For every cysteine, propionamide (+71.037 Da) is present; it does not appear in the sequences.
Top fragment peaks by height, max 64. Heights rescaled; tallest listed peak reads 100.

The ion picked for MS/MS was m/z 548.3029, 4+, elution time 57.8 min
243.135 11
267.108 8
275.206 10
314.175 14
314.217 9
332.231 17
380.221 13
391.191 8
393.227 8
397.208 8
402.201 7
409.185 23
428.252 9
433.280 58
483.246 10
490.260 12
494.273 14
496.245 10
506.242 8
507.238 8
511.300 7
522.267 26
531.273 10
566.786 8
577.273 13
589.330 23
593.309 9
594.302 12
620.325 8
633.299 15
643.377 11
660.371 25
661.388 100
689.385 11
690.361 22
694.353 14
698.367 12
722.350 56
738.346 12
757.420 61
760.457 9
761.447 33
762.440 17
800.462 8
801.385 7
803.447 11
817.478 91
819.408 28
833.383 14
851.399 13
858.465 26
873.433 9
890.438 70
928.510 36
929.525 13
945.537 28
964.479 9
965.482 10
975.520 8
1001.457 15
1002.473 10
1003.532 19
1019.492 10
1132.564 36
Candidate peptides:
#1 LEAELAAHEPAIQGVLDTGKK, probability 99%
PTMs: none
Formula: C96H160N26O32
Theoretical neutral mass: 2189.1692 Da
Share of listed intensity explained: 44%
Cleavages seen: 13 of 20
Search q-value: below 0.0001
Neutral mass: 2189.182 Da
Order taken from the database: L1-E2, E4-A7, H8-E9, L16-D17
What each peak is:
243.135 11 b2
267.108 8 unassigned
275.206 10 y2
314.175 14 b3
314.217 9 y3-H2O
332.231 17 y3
380.221 13 unassigned
391.191 8 unassigned
393.227 8 internal LAAH
397.208 8 unassigned
402.201 7 internal DTGK
409.185 23 internal AAHE
428.252 9 unassigned
433.280 58 y4
483.246 10 unassigned
490.260 12 unassigned
494.273 14 unassigned
496.245 10 unassigned
506.242 8 unassigned
507.238 8 unassigned
511.300 7 unassigned
522.267 26 b10-H2O 2+
531.273 10 b10 2+
566.786 8 b11 2+
577.273 13 unassigned
589.330 23 unassigned
593.309 9 unassigned
594.302 12 unassigned
620.325 8 unassigned
633.299 15 unassigned
643.377 11 y6-H2O
660.371 25 unassigned
661.388 100 y6
689.385 11 unassigned
690.361 22 unassigned
694.353 14 unassigned
698.367 12 b7
722.350 56 unassigned
738.346 12 unassigned
757.420 61 unassigned
760.457 9 y7
761.447 33 unassigned
762.440 17 unassigned
800.462 8 y8-NH3
801.385 7 unassigned
803.447 11 unassigned
817.478 91 y8
819.408 28 unassigned
833.383 14 unassigned
851.399 13 unassigned
858.465 26 unassigned
873.433 9 unassigned
890.438 70 unassigned
928.510 36 y9-NH3
929.525 13 unassigned
945.537 28 y9
964.479 9 b9
965.482 10 b9 13C
975.520 8 unassigned
1001.457 15 unassigned
1002.473 10 unassigned
1003.532 19 unassigned
1019.492 10 unassigned
1132.564 36 b11

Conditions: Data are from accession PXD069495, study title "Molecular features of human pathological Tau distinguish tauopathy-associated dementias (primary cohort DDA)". Organism: Homo sapiens. Digestion enzyme: trypsin. The instrument used was timsTOF Pro.